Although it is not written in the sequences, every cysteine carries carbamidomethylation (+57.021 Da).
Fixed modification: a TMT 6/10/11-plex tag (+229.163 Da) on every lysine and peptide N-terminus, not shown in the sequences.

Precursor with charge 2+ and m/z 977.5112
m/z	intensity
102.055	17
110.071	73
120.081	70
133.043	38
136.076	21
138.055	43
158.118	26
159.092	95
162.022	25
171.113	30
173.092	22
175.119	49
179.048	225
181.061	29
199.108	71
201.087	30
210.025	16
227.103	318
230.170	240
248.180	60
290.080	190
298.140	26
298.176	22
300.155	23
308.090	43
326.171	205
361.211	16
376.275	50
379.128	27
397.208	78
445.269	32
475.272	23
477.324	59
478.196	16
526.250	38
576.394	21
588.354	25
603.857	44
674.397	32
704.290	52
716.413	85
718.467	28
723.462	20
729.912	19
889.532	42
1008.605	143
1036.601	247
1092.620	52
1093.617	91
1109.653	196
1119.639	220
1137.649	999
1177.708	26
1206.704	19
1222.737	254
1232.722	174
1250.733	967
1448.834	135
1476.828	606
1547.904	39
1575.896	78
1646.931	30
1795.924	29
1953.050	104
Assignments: {"179.048": "y1", "308.090": "y2", "379.128": "y3", "478.196": "y4", "704.290": "y6", "361.211": "b1", "718.467": "b2", "889.532": "b4", "1036.601": "b5", "1137.649": "b6", "1250.733": "b7", "674.397": "b8^2+", "1476.828": "b9", "1575.896": "b10", "1646.931": "b11", "290.080": "y2-18", "1119.639": "b6-18", "1232.722": "b7-18", "729.912": "b9-18^2+", "1008.605": "a5", "1109.653": "a6", "1222.737": "a7", "1448.834": "a9", "1547.904": "a10", "171.113": "int VA", "173.092": "int AE-28", "199.108": "int PE-28", "201.087": "int AE", "227.103": "int PE", "300.155": "int EVA", "326.171": "int PEV", "397.208": "int PEVA", "526.250": "int PEVAE", "102.055": "immonium E", "120.081": "immonium F", "133.043": "immonium C(cam)", "230.170": "cleaved tag"}
Candidate sequences:
* MKGNFTLPEVAEC: near certain, 99%
Chemical formula: C80[13C]8H142N18[15N]2O25S2
Calculated mass: 1953.0106 Da
Matched intensity: 84%
Taxon: Homo sapiens
Precursor neutral mass: 1953.008 Da
Specificity: one end was not made by the enzyme
Order not fixed by the main ion series: G3-N4

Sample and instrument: The sample material stems from Homo sapiens. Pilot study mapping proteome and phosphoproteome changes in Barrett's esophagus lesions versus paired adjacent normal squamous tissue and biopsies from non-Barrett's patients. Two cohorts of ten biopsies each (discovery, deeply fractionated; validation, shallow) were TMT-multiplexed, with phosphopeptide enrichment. Experimental condition: material: esophageal biopsy; multiplexed: Barrett's esophagus, paired adjacent normal and non-Barrett's control biopsies. Protease used: trypsin. Analysis was carried out on Q Exactive HF-X. Multiply charged fragments may be listed at their singly charged m/z, since the data were charge-deconvoluted.